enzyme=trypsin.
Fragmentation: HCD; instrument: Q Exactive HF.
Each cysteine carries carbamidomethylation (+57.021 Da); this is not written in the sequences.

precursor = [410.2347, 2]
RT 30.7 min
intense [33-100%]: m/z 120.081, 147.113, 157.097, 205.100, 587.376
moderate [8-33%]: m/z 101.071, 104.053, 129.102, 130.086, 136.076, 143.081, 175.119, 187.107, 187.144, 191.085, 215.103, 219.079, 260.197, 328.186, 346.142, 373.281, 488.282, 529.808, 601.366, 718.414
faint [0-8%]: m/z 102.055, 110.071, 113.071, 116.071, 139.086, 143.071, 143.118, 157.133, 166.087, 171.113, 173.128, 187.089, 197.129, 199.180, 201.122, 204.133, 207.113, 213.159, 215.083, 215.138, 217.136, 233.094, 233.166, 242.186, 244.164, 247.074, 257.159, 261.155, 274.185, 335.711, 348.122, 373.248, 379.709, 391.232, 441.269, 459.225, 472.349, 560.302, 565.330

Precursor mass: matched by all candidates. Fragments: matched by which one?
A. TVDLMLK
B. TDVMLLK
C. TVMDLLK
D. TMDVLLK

(D)
Matches (b and y ions) = 5 for A, 4 for B, 5 for C and 8 for D.

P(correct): 0.99
Assignments:
ion	m/z
M immonium	104.053
y1-H2O	129.102
y1-NH3	130.086
y1	147.113
a2	205.100
b2-H2O	215.083
b2	233.094
y2-H2O	242.186
y2	260.197
int. DVL	328.186
int. MDV	346.142
b3	348.122
y3	373.281
int. DVLL	441.269
int. MDVL	459.225
y4	472.349
y5	587.376
y6	718.414